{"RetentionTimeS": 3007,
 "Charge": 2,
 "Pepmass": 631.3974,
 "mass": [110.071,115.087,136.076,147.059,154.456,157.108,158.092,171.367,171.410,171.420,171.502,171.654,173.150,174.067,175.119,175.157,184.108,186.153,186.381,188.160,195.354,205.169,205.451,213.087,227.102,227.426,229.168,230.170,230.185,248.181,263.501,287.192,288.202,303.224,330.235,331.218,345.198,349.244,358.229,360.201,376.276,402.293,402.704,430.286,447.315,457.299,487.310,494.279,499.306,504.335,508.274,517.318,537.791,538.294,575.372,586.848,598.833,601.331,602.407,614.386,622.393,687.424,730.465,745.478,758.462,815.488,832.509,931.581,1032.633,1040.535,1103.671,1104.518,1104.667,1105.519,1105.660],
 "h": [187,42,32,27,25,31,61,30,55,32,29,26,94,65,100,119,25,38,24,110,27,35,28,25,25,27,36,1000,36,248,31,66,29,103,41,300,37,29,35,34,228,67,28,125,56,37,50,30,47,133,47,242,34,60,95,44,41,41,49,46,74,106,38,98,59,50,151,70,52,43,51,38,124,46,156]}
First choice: [TMT6plex]-TVSLGAGAK[TMT6plex]
Estimated probability: 99%
Other candidates: none close
Modifications: a TMT 6/10/11-plex tag on the N-terminus and a TMT 6/10/11-plex tag on K9
Molecular formula: C50[13C]8H102N12[15N]2O16
Calculated mass: 1260.7807 Da
Matched intensity: 52%
Cleavages seen: 7 of 8
Protein: Nucleophosmin (NPM1, P06748)
Location: 46-54
Order not fixed by the main ion series: L4-G5
Peak labels:
230.170 → intact tag
303.224 → a1+
331.218 → b1+
376.276 → y1+
402.293 → a2+
430.286 → b2+
447.315 → y2+
487.310 → y3-NH3+
499.306 → b3-H2O+
504.335 → y3+
517.318 → b3+
575.372 → y4+
622.393 → p-H2O++
687.424 → b5+
730.465 → a6+
745.478 → y6+
758.462 → b6+
815.488 → b7+
832.509 → y7+
931.581 → y8+

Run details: The sample was taken from Homo sapiens. Sample details: strain: HUDEP2; material: cells; mixed conditions: wild type and HBB knockout. Proteolytic enzyme: trypsin. The instrument was LTQ Orbitrap, and the fragmentation method was HCD.